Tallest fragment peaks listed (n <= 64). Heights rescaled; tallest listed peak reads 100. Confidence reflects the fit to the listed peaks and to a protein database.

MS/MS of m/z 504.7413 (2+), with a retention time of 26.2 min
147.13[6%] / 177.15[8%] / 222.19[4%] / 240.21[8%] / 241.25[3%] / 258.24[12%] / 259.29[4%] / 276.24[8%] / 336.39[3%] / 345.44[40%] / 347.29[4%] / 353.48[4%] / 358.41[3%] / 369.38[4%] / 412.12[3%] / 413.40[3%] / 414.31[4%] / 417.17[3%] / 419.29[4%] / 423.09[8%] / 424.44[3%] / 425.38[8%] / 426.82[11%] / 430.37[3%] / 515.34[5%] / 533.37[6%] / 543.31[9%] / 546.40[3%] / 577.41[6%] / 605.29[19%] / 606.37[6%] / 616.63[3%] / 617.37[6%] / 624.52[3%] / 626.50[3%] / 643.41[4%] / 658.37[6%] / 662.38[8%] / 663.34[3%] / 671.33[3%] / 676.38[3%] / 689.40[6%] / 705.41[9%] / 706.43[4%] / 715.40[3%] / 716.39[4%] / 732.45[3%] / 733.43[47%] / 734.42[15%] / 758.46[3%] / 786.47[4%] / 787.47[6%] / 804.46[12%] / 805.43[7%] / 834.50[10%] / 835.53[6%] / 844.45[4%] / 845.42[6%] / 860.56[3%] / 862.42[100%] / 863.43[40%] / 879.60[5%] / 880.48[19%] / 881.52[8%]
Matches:
1. GFDREGAEK (99%)
Mods: none; Formula: C42H65N13O16; Precursor error: +0.8 ppm; Share of listed intensity explained: 69%; Cleavages seen: 7 of 8; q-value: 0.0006; Measured neutral mass: 1007.468 Da; Stretches of unproven order: G1-F2
Ion assignments: y1 147.13, y2 276.24, y3 347.29, y5 533.37, y6 689.40, y6^2 345.44, y7 804.46, b5 605.29, b6 662.38, b7 733.43, b8 862.42, y5-H2O 515.34, y6-H2O 671.33, y7-H2O 786.47, y7-NH3 787.47, b7-H2O 715.40, b7-NH3 716.39, b8-H2O 844.45, b8-NH3 845.42, a2 177.15, a7 705.41, a8 834.50, y2-H2O or y5-H2O^2 258.24, b5 M+1 606.37, b6 M+1 663.34, b7 M+1 734.42, y7 M+1 805.43, b8 M+1 863.43

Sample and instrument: Sample details: organism: Bdellovibrio bacteriovorus; material: cells; extract: sucrose gradient top fraction (soluble cytosolic proteins); method: LTQ Orbitrap Velos, CID, 120 min stepped gradient. Enzymatic digestion was performed using trypsin. Peptide fragmentation: CID. Fragment masses are of low resolution, good to about 0.5 m/z.